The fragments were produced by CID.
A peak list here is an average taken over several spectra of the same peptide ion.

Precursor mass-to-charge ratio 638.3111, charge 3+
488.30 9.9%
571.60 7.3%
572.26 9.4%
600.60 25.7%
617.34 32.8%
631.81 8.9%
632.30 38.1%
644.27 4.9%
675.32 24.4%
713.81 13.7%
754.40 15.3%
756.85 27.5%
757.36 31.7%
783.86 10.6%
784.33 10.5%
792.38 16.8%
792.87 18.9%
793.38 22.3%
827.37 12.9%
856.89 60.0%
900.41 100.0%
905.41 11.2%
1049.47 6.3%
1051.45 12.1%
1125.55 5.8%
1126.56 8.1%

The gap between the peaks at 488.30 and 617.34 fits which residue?
The distance between the peaks is 129.04, which fits the residue mass of glutamate (E), 129.04.

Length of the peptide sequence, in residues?
A total of 16 residues.

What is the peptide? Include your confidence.
LSEAYSHSFHHELVEK (99%)

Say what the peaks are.
y4 (488.30), y14(3+) (571.60), y15(3+) (600.60), y5 (617.34), y10(2+) (631.81), prec-H2O(3+) (632.30), y11(2+) (675.32), y6 (754.40), y12(2+) (756.85), y12(2+) 13C (757.36), y13-NH3(2+) (783.86), y13(2+) (792.38), y13(2+) 13C (792.87), y13(2+) 13C2 (793.38), y14(2+) (856.89), y15(2+) (900.41), y9 (1125.55)